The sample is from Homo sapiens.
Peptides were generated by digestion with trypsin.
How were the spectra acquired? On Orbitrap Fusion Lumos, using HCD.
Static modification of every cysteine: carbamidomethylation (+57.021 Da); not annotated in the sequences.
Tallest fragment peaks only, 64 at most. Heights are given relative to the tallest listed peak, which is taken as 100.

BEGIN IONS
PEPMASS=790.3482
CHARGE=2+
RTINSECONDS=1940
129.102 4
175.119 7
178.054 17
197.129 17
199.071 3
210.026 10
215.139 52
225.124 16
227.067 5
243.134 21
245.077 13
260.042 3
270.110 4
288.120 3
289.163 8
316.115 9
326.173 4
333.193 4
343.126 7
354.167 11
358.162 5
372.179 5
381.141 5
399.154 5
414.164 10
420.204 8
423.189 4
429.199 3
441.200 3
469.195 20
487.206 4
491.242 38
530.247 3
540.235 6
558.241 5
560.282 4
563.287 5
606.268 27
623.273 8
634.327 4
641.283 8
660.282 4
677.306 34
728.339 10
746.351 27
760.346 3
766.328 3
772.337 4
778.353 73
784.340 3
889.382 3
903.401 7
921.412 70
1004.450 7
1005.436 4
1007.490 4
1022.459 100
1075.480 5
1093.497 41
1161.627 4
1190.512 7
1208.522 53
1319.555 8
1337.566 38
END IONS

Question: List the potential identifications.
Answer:
1. ELEDATE(+14.02)TADAMNR (prob. 90%)

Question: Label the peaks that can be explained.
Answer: 175.12 y1, 215.14 a2, 225.12 b2-H2O, 227.07 int. ED-H2O, 243.13 b2, 245.08 int. ED, 270.11 int. DAT-H2O, 288.12 int. DAT, 289.16 y2, 316.12 int. EDA, 354.17 b3-H2O, 358.16 int. LED, 372.18 b3, 420.20 y3, 429.20 int. LEDA, 469.20 b4-H2O, 487.21 b4, 491.24 y4, 530.25 a5, 540.24 b5-H2O, 558.24 b5, 606.27 y5, 641.28 b6-H2O, 660.28 y6-NH3, 677.31 y6, 760.35 y7-H2O, 778.35 y7, 784.34 b7-H2O, 903.40 b8, 921.41 y8, 1004.45 y9-H2O, 1005.44 y9-NH3, 1022.46 y9, 1075.48 y10-H2O, 1093.50 y10, 1190.51 y11-H2O, 1208.52 y11, 1319.56 y12-H2O, 1337.57 y12

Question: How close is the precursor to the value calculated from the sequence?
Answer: Using the theoretical m/z of 790.3489, one obtains an error of -0.8 ppm.

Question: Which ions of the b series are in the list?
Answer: b2, b3, b4, b5 and b8.

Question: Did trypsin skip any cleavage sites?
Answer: None were missed.

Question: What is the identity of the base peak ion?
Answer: Identity of m/z 1022.459: y9 - the last 9 residues (TETADAMNR), charge 1+.